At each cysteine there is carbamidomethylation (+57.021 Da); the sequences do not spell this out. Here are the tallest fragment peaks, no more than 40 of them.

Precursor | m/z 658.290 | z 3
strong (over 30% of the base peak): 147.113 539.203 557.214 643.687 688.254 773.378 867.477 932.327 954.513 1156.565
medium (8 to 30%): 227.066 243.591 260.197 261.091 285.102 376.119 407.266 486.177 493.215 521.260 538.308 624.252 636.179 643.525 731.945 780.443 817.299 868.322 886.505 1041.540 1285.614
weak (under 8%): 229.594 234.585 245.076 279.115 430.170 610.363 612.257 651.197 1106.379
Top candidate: HM(ox)NSAMEDSSSK(gg)MFLK
Confidence: 99%
Alternative assignments: none
Modifications: oxidation on M2 and a diglycine remnant of ubiquitin on K12; Calculated monoisotopic mass: 1971.8489 Da; Cleavages seen: 13 of 15; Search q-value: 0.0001
Labelled peaks: 147.113 is y1, 227.066 is ED-H2O internal, 234.585 is b4-H2O^2, 243.591 is b4^2, 245.076 is ED internal, 260.197 is y2, 261.091 is ME internal, 279.115 is MF internal, 285.102 is b2, 376.119 is MED internal, 407.266 is y3, 486.177 is b4, 493.215 is b5-CH4SO, 538.308 is y4, 539.203 is b5-H2O, 557.214 is b5, 624.252 is b6-CH4SO, 688.254 is b6, 780.443 is y5, 817.299 is b7, 867.477 is y6, 868.322 is b8-CH4SO, 932.327 is b8, 954.513 is y7, 1041.540 is y8, 1106.379 is b10, 1156.565 is y9, 1285.614 is y10

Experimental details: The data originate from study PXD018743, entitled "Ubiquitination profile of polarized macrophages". In terms of species, the sample is from Mus musculus. The sample: material: macrophages; treatment: interleukin-4; extract: K-ε-GG ubiquitin remnant peptide enrichment. Digested with trypsin. MS/MS on Q Exactive, fragmentation by HCD.